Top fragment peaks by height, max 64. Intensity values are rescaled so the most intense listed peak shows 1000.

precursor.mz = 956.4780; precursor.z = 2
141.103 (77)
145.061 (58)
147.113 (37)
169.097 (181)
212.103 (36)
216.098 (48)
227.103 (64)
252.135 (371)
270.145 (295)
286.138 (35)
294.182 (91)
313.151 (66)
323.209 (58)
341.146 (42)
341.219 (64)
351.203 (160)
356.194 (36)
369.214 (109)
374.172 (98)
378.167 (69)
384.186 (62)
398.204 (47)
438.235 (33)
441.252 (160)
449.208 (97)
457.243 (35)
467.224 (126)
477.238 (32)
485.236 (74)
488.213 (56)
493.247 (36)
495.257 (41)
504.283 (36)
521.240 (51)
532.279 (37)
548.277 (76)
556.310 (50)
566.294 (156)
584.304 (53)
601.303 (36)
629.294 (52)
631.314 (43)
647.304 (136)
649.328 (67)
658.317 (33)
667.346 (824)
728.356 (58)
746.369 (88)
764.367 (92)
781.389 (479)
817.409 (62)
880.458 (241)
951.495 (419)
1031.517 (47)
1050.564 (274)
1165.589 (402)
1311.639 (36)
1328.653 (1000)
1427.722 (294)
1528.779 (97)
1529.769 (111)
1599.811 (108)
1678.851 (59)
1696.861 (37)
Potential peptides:
  SGAPATVYDVAVNPEFFK	0.99
PTMs: none | Molecular formula: C89H130N20O27 | Theoretical neutral mass: 1910.9414 Da | Share of listed intensity explained: 85% | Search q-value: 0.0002 | Protein: PIH1 domain-containing protein 1 (LOC113497228, A0A7E5VVW0) | Protein positions: 114-131 | Organism: Trichoplusia ni | Order not shown by the fragments: S1-G2, P14-E15
Fragment ions:
| m/z | ion |
|---|---|
| 1328.653 | y11 |
| 667.346 | y5 |
| 781.389 | y6 |
| 951.495 | y8 |
| 1165.589 | y10 |
| 252.135 | PAT-H2O internal |
| 270.145 | PAT internal |
| 1427.722 | y12 |
| 1050.564 | y9 |
| 880.458 | y7 |
| 169.097 | AP internal |
| 441.252 | y3 |
| 566.294 | b7-H2O |
| 647.304 | PATVYD internal |
| 467.224 | b6-H2O |
| 369.214 | PATV internal |
| 1599.811 | y14 |
| 374.172 | PEF internal |
| 1528.779 | y13 |
| 764.367 | y6-NH3 |
| 294.182 | y2 |
| 141.103 | AP-CO internal |
| 485.236 | b6 |
| 378.167 | VYD internal |
| 313.151 | b4 |
| 227.103 | PE internal |
| 384.186 | b5 |
| 1678.851 | y15-H2O |
| 145.061 | b2 |
| 488.213 | NPEF internal |
| 584.304 | b7 |
| 521.240 | PEFF internal |
| 556.310 | a7 |
| 216.098 | b3 |
| 341.146 | NPE internal |
| 1696.861 | y15 |
| 532.279 | PATVY internal |
| 147.113 | y1 |
| 212.103 | NP internal |
| 356.194 | a5 |
| 1311.639 | y11-NH3 |
| 457.243 | a6 |
| 286.138 | DVA internal |
| 477.238 | VYDV internal |

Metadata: The study's record names Spodoptera frugiperda and Trichoplusia ni. Recorded for this sample: strain: High Five; material: cells; extract: tryptic peptides, high pH reversed-phase prefractionated; method: MaxQuant Andromeda peak list, HCD FTMS. Digestion was done with trypsin. Processing: isotope clusters collapsed and converted to charge 1; other peaks left as measured.